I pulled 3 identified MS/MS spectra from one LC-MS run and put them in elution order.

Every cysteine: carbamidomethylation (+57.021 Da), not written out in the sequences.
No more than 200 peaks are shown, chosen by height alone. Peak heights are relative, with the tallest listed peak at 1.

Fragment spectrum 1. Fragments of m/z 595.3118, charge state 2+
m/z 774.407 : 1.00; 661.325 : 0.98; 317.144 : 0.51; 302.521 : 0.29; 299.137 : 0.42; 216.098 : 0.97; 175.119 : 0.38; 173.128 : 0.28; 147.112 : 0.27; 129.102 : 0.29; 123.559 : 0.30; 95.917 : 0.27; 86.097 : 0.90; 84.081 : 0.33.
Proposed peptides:
  TNTVLSLGNDR (confidence 0.99)
Elemental formula: C48H84N16O19
Matched intensity: 72%
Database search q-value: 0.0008
Identified fragments:
- y(7), 774.41
- y(6), 661.33
- b(2), 216.10
- immonium L/I, 86.10
- b(3), 317.14
- b(3)-H2O, 299.14
- y(1), 175.12

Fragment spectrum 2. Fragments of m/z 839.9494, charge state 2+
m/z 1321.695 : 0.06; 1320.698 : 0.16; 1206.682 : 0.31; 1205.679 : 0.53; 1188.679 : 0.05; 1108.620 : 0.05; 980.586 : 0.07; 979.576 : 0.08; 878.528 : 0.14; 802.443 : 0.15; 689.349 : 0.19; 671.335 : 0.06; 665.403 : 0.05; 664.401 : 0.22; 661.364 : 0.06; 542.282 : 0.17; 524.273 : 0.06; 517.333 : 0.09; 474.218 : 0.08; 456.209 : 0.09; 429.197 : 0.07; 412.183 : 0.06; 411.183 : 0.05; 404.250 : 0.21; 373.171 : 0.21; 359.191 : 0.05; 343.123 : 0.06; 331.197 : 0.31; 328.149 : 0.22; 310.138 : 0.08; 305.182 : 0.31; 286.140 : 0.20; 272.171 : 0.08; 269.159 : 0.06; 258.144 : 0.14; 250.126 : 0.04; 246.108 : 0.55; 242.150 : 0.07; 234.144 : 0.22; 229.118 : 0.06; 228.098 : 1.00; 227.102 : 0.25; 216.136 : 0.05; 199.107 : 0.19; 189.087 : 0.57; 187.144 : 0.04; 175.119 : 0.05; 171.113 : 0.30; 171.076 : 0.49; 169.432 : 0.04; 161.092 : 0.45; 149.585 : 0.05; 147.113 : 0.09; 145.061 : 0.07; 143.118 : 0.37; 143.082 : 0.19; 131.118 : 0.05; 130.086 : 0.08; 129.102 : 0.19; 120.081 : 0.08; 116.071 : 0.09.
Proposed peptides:
  TSGLDPETTLFIVASK (confidence 0.99)
Elemental formula: C75H123N17O26
Matched intensity: 88%
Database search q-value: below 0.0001
Identified fragments:
- b(3)-H2O, 228.10
- b(2), 189.09
- b(3), 246.11
- y(11), 1205.68
- b(2)-H2O, 171.08
- a(2), 161.09
- GL-CO internal, 143.12
- a(4), 331.20
- y(3), 305.18
- y(11) isotope, 1206.68
- GL internal, 171.11
- PE internal, 227.10
- y(6), 664.40
- PET internal, 328.15
- y(2), 234.14
- SGLD internal, 373.17
- y(4), 404.25
- GLD internal, 286.14
- PE-CO internal, 199.11
- y(1)-H2O, 129.10
- PETTLF internal, 689.35
- PETTL internal, 542.28
- y(12), 1320.70
- SGL internal, 258.14
- y(8), 878.53
- y(1), 147.11
- y(5), 517.33
- b(5)-H2O, 456.21
- PET-H2O internal, 310.14
- y(9), 979.58
- immonium F, 120.08
- y(1)-NH3, 130.09
- b(5), 474.22
- y(9) isotope, 980.59
- PETT internal, 429.20
- SG internal, 145.06
- LD internal, 229.12
- y(12) isotope, 1321.70
- b(4), 359.19
- y(2)-H2O, 216.14
- y(10), 1108.62
- y(6) isotope, 665.40

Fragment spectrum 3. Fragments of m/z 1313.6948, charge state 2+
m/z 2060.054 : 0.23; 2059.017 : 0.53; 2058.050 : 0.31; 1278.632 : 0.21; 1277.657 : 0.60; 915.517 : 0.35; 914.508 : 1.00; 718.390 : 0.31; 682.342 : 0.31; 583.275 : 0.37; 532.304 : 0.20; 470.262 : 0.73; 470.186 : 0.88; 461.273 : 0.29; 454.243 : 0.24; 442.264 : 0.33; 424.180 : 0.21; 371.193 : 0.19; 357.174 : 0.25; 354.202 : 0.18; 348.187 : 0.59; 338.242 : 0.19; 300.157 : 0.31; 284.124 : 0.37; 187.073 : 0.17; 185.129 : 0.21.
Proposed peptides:
  VALEGVPADADIVVAYEPVWAIGSGK (confidence 0.90)
Elemental formula: C121H188N28O37
Matched intensity: 78%
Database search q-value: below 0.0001
Identified fragments:
- y(9), 914.51
- PADAD internal, 470.19
- b(5), 470.26
- y(12), 1277.66
- y(4), 348.19
- PADADI internal, 583.28
- PAD internal, 284.12
- y(9) isotope, 915.52
- a(5), 442.26
- LEG internal, 300.16
- y(7), 718.39
- y(20), 2058.05
- y(5), 461.27
- PVWA internal, 454.24
- AL internal, 185.13
- y(6), 532.30
- ALEG internal, 371.19
- EG internal, 187.07

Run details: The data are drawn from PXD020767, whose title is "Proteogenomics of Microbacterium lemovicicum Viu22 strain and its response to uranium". Sample source (organism): Microbacterium sp. LEw-1055. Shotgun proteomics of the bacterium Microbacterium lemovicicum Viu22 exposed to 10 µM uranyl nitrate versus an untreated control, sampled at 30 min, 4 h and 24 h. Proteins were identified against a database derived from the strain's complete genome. Sample details: strain: Viu22. The enzyme used for digestion was trypsin. Spectra were acquired on Q Exactive HF.